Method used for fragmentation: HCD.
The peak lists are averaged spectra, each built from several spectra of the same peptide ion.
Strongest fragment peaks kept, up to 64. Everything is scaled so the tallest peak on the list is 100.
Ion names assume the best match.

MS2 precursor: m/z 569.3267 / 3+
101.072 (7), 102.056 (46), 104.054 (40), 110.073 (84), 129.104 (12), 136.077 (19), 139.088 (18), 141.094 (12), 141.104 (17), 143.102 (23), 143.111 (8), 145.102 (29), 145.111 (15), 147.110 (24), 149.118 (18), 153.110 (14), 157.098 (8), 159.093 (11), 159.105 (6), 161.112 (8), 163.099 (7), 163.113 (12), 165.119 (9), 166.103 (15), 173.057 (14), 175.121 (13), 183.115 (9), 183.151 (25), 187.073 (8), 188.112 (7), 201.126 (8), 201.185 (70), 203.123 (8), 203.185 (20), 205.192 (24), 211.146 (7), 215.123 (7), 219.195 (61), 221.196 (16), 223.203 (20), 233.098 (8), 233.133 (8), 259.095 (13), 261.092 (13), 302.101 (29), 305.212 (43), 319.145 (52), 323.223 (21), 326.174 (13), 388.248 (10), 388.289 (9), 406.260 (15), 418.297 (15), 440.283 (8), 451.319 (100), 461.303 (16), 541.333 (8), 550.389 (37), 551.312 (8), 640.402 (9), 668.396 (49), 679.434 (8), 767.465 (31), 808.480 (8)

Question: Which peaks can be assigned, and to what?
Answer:
y(1) +K[iTRAQ8plex]	451.319
y(2) +V	550.389
y(3) +E	679.434
y(4) +E	808.480
b(1) +[iTRAQ8plex]-T	406.260
b(3) +YV	668.396
b(4) +V	767.465
b(2)-H2O	551.312
a(2)	541.333
a(3)	640.402
imm(E)	102.056
imm(M)	104.054
imm(Y)	136.077
whole tag	305.212

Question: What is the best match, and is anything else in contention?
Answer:
1. [iTRAQ8plex]-TYVVMEEVK[iTRAQ8plex] | very strong